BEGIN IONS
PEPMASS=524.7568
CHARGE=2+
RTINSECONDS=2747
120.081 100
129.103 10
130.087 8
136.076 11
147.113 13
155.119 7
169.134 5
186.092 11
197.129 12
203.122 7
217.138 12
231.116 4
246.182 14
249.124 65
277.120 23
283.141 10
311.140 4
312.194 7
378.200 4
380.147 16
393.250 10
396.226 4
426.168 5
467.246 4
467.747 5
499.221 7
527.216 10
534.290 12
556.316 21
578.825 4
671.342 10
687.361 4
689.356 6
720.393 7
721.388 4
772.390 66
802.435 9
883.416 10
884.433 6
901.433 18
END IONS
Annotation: 147.113 y1; 246.182 y2; 393.250 y3; 556.316 y4; 671.342 y5; 772.390 y6; 901.433 y7; 277.120 b2; 129.103 y1-18; 130.087 y1-17; 883.416 y7-18; 249.124 a2; 311.140 YF internal; 380.147 TDY internal; 426.168 DYF internal; 527.216 TDYF internal; 120.081 immonium F; 136.076 immonium Y
Match: FETDYFVK (very high, 99%)
Modifications: none
Monoisotopic mass: 1047.4913 Da
Share of listed intensity explained: 73%
Measured neutral mass: 1047.499 Da

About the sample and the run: organism=Homo sapiens. Proteins were cut into peptides with trypsin. Fragmentation: HCD.